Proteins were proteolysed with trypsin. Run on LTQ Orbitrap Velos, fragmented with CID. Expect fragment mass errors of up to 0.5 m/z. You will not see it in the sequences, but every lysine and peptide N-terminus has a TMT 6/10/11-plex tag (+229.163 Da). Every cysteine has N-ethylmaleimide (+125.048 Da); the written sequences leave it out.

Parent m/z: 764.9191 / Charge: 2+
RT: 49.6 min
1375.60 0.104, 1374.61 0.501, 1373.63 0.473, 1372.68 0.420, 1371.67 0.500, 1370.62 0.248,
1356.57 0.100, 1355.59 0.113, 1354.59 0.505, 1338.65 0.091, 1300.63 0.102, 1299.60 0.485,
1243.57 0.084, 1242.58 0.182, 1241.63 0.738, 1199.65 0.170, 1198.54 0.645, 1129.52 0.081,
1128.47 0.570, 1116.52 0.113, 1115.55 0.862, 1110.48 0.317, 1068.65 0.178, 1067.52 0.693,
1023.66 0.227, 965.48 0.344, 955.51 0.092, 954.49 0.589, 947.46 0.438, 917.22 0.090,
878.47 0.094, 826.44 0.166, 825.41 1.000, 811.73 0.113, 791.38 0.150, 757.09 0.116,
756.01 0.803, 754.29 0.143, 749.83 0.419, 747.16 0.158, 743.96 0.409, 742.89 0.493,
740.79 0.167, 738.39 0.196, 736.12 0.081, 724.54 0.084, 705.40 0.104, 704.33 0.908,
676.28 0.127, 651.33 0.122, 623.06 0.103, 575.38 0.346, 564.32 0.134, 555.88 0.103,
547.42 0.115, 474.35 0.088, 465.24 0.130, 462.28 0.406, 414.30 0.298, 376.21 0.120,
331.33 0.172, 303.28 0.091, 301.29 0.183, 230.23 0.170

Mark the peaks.
303.28 -> a1, 331.33 -> b1, 462.28 -> b2, 547.42 -> a3 or y4-NH3, 564.32 -> y4, 575.38 -> b3, 651.33 -> y5, 676.28 -> a4, 704.33 -> b4, 705.40 -> b4 M+1, 738.39 -> y6, 756.01 -> parent-H2O++, 791.38 -> b5, 825.41 -> y7, 826.44 -> y7 M+1, 878.47 -> b6, 947.46 -> b7-H2O, 954.49 -> y8, 955.51 -> y8 M+1, 965.48 -> b7, 1067.52 -> y9, 1068.65 -> y9 M+1, 1110.48 -> b8-H2O, 1128.47 -> b8, 1129.52 -> b8 M+1, 1198.54 -> y10, 1199.65 -> y10 M+1, 1241.63 -> b9, 1242.58 -> b9 M+1, 1354.59 -> b10, 1355.59 -> b10 M+1

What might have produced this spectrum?
TMLESSSYLIR 0.99

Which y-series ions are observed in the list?
y4, y5, y6, y7, y8, y9 and y10.

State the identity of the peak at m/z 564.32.
Assignment for m/z 564.32: y4, i.e. the last 4 residues (YLIR), charge 1+.